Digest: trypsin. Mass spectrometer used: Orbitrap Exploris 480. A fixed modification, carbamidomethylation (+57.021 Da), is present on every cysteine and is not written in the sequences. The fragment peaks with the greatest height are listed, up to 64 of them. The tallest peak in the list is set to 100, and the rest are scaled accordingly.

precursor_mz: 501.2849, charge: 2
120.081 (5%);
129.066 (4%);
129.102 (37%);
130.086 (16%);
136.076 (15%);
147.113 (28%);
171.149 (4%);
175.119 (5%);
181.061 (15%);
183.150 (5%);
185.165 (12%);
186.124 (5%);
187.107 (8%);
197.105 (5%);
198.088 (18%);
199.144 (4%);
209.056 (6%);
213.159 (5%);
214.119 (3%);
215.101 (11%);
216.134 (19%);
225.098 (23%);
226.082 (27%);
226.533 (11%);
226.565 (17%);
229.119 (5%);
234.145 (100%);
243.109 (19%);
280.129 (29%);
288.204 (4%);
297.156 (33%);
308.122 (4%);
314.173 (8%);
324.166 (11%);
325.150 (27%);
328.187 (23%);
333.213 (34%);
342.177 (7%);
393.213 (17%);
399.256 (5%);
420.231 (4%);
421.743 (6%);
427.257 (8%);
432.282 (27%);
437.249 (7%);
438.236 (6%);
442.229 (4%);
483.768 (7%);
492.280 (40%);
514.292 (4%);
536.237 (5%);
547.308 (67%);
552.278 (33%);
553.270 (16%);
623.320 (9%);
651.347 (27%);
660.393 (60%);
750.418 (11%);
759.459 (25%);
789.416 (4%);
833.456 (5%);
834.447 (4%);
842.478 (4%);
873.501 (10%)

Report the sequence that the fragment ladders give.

The uncharged mass of the precursor at m/z 501.2849 (2+) is 1000.555 Da.

y-ion ladder, read starting at the C-terminus, from H2O plus a proton (19.018):
y1 147.113: +128.095 = K
y2 234.145: +87.032 = S
y3 333.213: +99.068 = V
y4 432.282: +99.069 = V
y5 547.308: +115.026 = D
y6 660.393: +113.085 = L/I
y7 759.459: +99.066 = V
y8 873.501: +114.042 = N
How far from the last y ion to MH+? 128.06 = Q

Reading the b ions from the N-terminus, with a proton (1.007) as the start:
b2 243.109: +242.102 = a gap consistent with N + Q
b3 342.177: +99.068 = V

The peptide that matches is QNVLDVVSK, with a calculated mass of 1000.555 Da. Telling L from I takes more than these masses.

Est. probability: 99%
Fragment matches:
  234.15 y2
  547.31 y5
  660.39 y6
  492.28 prec-H2O 2+
  129.10 y1-H2O
  333.21 y3
  552.28 b5-H2O
  147.11 y1
  325.15 b3-NH3
  432.28 y4
  651.35 b6-H2O
  226.08 b2-NH3
  759.46 y7
  225.10 b2-H2O
  328.19 int. VLD
  243.11 b2
  216.13 y2-H2O
  130.09 y1-NH3
  185.17 int. VL-CO
  215.10 int. DV
  750.42 b7-H2O
  324.17 b3-H2O
  873.50 y8
  187.11 int. VS
  427.26 int. VLDV
  314.17 int. DVV
  342.18 b3
  438.24 b4-NH3
  229.12 int. LD
  213.16 int. VL
  186.12 int. NV-CO
  442.23 int. NVLD
  171.15 int. VV-CO
  199.14 int. VV
  214.12 int. NV